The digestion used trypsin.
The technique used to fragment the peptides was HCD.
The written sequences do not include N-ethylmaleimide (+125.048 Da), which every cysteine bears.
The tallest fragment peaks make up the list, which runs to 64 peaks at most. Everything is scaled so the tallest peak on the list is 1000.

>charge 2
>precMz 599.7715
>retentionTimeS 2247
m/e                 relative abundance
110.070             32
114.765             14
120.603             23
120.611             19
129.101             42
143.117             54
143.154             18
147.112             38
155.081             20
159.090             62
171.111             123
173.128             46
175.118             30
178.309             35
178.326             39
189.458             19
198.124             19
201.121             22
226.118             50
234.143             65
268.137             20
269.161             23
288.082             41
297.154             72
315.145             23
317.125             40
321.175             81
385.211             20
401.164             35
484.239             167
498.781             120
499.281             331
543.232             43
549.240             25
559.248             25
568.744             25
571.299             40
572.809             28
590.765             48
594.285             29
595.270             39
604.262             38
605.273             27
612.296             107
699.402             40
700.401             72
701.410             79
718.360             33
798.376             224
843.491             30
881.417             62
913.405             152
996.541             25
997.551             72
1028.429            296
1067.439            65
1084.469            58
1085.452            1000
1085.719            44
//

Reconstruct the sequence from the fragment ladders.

The precursor sits at m/z 599.7715 with charge 2+, so the neutral mass is 1197.528 Da.

Start at 19.018 (water plus a proton) and follow the y series from the C-terminus:
y1 147.112: +128.094 = K
y2 234.143: +87.031 = S
y3 321.175: +87.032 = S
y4 484.239: +163.064 = Y
y5 612.296: +128.057 = Q
y6 798.376: +186.080 = W
y7 913.405: +115.029 = D
y8 1028.429: +115.024 = a mass that would fit D
y9 1085.452: +57.023 = G
The whole peptide (MH+) lies 113.08 above the last y ion, matching L/I

Stepping through the b ions from the N-terminus, beginning from a proton (1.007):
b2 171.111: +170.104 = maybe A + V, or G + L/I; order not shown
b4 401.164: +230.053 = a mass that would fit D + D

Putting the steps together: LG[gap 115.024]DWQYSSK. This is not a full sequence. Each L may be isoleucine.

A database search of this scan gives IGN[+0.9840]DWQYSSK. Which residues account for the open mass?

- N[+0.9840]: calculated 115.027, observed 115.024
Calculated mass 1197.530 Da; observed 1197.528 Da.

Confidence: 0.99
Identified fragments: 1085.452 is y9 | 1028.429 is y8 | 798.376 is y6 | 484.239 is y4 | 913.405 is y7 | 171.111 is b2 | 612.296 is y5 | 321.175 is y3 | 1067.439 is y9-H2O | 234.143 is y2 | 159.090 is W immonium | 143.117 is a2 | 590.765 is p-H2O^2+ | 543.232 is y9^2+ | 129.101 is y1-H2O | 288.082 is int. GN[+0.9840]D | 595.270 is y5-NH3 | 147.112 is y1 | 401.164 is b4 | 594.285 is y5-H2O | 315.145 is int. WQ